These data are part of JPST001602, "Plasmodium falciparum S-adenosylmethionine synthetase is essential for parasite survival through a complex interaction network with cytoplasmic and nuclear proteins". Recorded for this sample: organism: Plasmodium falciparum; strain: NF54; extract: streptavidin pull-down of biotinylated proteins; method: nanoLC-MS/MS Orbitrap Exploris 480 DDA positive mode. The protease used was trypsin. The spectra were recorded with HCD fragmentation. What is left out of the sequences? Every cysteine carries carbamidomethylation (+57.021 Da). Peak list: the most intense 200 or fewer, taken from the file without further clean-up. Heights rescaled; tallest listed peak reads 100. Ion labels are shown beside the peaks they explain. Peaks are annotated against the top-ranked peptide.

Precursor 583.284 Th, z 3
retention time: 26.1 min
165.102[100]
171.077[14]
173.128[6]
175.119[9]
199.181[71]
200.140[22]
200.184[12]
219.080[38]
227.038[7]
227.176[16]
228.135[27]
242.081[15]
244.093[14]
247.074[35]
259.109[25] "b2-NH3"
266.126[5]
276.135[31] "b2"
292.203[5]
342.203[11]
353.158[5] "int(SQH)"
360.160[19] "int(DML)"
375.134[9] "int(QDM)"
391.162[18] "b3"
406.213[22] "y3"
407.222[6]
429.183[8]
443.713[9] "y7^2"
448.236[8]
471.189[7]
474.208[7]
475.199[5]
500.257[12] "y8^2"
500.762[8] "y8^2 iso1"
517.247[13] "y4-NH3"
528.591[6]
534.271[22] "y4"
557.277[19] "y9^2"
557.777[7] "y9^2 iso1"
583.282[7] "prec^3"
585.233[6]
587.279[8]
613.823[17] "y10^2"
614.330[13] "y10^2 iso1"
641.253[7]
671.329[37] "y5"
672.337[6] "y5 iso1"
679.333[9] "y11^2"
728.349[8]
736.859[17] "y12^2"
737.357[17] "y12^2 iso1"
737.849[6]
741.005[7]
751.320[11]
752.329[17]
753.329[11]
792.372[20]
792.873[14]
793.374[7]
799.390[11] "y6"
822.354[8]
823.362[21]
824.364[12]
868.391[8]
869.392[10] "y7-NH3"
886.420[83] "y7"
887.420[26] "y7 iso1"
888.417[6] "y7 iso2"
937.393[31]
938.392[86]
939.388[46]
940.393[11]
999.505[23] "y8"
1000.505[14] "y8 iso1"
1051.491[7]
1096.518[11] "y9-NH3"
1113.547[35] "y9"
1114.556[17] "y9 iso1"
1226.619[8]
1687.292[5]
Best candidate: FQDMLNISQHQCVK - confident
Modifications: only the fixed ones
Molecular formula: C74H118N22O23S2
Theoretical neutral mass: 1746.8182 Da
Share of listed intensity explained: 41%
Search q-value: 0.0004
Measured neutral mass: 1746.830 Da
Residues the ladder does not order: F1-Q2, C12-K14